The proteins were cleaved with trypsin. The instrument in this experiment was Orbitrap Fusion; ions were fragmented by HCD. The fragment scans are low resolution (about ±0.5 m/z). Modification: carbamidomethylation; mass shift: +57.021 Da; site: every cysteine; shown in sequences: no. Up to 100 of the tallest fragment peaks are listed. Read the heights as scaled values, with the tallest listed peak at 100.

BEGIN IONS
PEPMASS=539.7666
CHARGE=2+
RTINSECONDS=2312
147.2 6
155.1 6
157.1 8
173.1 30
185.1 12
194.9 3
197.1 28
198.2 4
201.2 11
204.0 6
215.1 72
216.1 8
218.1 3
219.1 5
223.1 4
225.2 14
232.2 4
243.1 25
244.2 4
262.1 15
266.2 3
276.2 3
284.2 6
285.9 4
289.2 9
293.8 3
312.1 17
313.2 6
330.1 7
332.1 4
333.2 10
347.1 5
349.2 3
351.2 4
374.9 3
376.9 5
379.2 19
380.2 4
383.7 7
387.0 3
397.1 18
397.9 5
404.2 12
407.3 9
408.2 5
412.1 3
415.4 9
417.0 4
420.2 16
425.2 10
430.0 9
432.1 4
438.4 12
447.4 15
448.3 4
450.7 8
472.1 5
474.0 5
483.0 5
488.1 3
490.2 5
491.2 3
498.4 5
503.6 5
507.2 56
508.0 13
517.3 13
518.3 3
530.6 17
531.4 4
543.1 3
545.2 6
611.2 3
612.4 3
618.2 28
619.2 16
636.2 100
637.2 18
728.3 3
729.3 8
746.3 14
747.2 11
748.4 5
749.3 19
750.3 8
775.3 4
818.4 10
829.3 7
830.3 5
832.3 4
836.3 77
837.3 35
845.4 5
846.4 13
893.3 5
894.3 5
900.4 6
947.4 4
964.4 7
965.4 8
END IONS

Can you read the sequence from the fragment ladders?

The precursor, m/z 539.7666 with charge state 2+, has neutral mass 1077.519 Da.

The y ions, taken from the C-terminus, build up from water plus a proton (19.018):
y1 147.2: +128.2 = K/Q
y2 262.1: +114.9 = D
y3 333.2: +71.1 = A
y4 420.2: +87.0 = S
y5 507.2: +87.0 = S
y6 636.2: +129.0 = E
y7 749.3: +113.1 = L/I
y8 836.3: +87.0 = S
Mass difference, last y ion to MH+: 242.2 = a gap that fits E + L/I, or K/Q + N (order open)

b fragments, read from the N-terminus, starting with one proton (1.007):
b2 243.1: +242.1 = a gap that fits E + L/I, or K/Q + N (order open)
b3 330.1: +87.0 = S
b? 746.3: +416.2 = an unresolved gap
Remaining mass between the last b ion and MH+ - H2O: 314.2 = a gap that fits K/Q + W (order open)

That gives <242.1>SLESSAD(K/Q); these steps do not settle the rest. I and L are not distinguished.

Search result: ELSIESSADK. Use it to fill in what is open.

EL weighs 242.127, for the gap of 242.1.
Peptide mass: 1077.519 Da (calculated).

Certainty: confident
Annotation: y1 = 147.2 | a2 = 215.1 | b2 = 243.1 | y2 = 262.1 | b3-H2O = 312.1 | b3 = 330.1 | y3 = 333.2 | y4 = 420.2 | b4-H2O = 425.2 | y5-NH3 = 490.2 | y5 = 507.2 | y5 isotope = 508.0 | precursor-H2O++ = 530.6 | y6-H2O = 618.2 | y6 = 636.2 | y6 isotope = 637.2 | b7-H2O = 728.3 | b7 = 746.3 | y7 = 749.3 | y7 isotope = 750.3 | y8-H2O = 818.4 | y8 = 836.3 | y8 isotope = 837.3